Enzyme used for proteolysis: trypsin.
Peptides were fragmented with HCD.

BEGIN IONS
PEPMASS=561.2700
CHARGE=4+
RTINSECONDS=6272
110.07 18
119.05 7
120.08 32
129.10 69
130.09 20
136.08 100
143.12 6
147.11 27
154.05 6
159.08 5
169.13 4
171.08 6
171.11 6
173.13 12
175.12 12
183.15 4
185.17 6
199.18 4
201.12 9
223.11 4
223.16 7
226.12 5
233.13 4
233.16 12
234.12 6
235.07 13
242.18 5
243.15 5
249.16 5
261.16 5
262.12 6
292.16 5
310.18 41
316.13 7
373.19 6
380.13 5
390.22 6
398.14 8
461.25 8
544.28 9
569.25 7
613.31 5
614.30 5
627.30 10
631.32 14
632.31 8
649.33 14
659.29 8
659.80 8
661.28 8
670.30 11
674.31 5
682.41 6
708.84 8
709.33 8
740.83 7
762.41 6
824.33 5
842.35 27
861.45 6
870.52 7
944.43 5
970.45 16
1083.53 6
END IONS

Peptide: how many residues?
It has 20 residues.

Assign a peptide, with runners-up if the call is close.
KNFATSLYSM(ox)IKGDTSGDYK
How sure: high
Other candidates: none in contention

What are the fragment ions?
120.08 = imm(F), 129.10 = y1-18, 130.09 = y1-17, 136.08 = imm(Y), 147.11 = y1, 173.13 = int SL-28, 201.12 = int SL, 226.12 = b2-17, 234.12 = int NF-28, 235.07 = int SM(ox), 242.18 = int IK, 243.15 = b2, 262.12 = int NF, 292.16 = y2-18, 310.18 = y2, 373.19 = b3-17, 380.13 = int YSM(ox)-18, 390.22 = b3, 398.14 = int YSM(ox), 461.25 = b4, 544.28 = b5-18, 569.25 = y5, 631.32 = b6-18, 632.31 = b6-17, 649.33 = b6, 670.30 = y6, 708.84 = y13-64^2, 709.33 = y13-64^2 iso1, 740.83 = y13^2, 762.41 = b7, 824.33 = y8-18, 842.35 = y8, 970.45 = y9, 1083.53 = y10

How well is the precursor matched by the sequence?
Taking 561.2729 as the calculated m/z, the error equals -5.1 ppm.

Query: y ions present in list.
y1, y2, y5, y6, y8, y9, y10 and y13.